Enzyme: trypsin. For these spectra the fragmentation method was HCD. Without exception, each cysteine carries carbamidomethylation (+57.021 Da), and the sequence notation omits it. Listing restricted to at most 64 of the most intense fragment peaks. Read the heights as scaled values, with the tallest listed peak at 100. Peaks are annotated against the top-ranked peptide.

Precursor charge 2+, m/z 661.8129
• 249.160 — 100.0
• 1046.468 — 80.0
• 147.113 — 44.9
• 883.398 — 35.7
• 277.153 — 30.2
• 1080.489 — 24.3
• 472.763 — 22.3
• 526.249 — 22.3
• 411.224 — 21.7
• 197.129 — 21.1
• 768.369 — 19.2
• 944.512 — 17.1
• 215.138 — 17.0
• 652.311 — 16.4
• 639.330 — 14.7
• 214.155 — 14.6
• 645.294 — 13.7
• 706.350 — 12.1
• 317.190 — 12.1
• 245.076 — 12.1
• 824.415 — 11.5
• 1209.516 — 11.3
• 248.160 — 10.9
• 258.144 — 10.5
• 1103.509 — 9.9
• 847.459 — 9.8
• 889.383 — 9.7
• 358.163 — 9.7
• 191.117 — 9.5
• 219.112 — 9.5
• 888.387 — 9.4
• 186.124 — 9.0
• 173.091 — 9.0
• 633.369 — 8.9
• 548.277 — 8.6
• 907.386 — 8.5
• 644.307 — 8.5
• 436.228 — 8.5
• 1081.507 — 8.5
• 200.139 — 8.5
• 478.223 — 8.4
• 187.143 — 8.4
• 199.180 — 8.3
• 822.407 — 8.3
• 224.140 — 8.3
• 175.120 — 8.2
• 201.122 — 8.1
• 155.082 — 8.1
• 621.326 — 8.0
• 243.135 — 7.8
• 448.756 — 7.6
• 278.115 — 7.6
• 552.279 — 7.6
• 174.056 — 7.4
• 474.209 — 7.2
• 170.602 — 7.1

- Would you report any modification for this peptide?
  No, nothing to report.

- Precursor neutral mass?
  The m/z less the proton mass (1.00728), all multiplied by 2, is 1321.611 Da.

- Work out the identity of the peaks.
  y1 at 147.113, y2 at 248.160, y3 at 411.224, y4 at 526.249, y5 at 639.330, y6 at 768.369, y7 at 883.398, y8 at 1046.468, y9 at 1209.516, b2 at 277.153, y5-H2O at 621.326, a2 at 249.160, int(EI-CO) at 215.138, int(EI) at 243.135, int(DE) at 245.076

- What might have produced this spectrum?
  LYYDEIDYTK [very high]

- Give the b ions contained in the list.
  b2.

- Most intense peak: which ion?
  The ion at m/z 249.160 is a2, corresponding to the first 2 residues (LY), charge 1+, minus CO.